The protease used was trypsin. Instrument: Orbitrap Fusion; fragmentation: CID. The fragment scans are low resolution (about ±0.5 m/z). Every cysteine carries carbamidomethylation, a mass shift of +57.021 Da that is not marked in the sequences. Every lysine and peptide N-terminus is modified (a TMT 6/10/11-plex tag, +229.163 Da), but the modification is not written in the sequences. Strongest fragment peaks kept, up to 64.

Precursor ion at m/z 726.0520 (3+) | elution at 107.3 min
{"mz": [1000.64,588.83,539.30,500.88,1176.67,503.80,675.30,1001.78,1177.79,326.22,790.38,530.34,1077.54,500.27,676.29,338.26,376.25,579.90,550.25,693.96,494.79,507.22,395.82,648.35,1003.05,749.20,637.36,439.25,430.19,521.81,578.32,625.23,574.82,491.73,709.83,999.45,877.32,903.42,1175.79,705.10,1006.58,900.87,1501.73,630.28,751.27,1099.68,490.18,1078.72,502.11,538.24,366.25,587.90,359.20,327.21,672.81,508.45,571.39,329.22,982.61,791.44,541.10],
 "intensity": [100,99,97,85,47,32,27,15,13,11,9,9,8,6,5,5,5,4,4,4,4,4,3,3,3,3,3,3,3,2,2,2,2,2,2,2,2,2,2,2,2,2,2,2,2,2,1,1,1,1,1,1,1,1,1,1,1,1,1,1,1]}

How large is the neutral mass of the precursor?
Using (m/z − 1.00728) × 3, the mass is 2175.134 Da.

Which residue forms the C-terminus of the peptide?
Residue: lysine (K).

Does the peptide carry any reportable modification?
No, there is none to report.

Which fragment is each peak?
y(1): 376.25
y(2): 507.22
y(3): 578.32
y(4): 675.30
y(4)^2: 338.26
y(5): 790.38
y(5)^2: 395.82
y(7): 1000.64
y(7)^2: 500.88
y(8): 1099.68
y(8)^2: 550.25
b(4): 648.35
b(5): 749.20
b(6)^2: 439.25
b(7)^2: 503.80
b(8): 1077.54
b(8)^2: 539.30
b(9): 1176.67
b(9)^2: 588.83
b(10)^2: 637.36
b(11)^2: 693.96
b(12): 1501.73
b(8)-18^2: 530.34
b(9)-18^2: 579.90
y(4) M+1: 676.29
y(5) M+1: 791.44
y(7) M+1: 1001.78
b(8) M+1: 1078.72
b(9) M+1: 1177.79

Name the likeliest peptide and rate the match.
EMSATQEAVPLDPAMK
P(correct): 99%

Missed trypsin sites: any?
Missed cleavages: none.

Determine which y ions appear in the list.
y1, y2, y3, y4, y5, y7 and y8.

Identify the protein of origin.
Importin subunit alpha (PAPYR_148, A0ABQ8UV00), residues 57 to 72.

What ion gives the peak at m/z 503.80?
Peak m/z 503.80 -> b(7)^2: the first 7 residues (EMSATQE), charge 2+.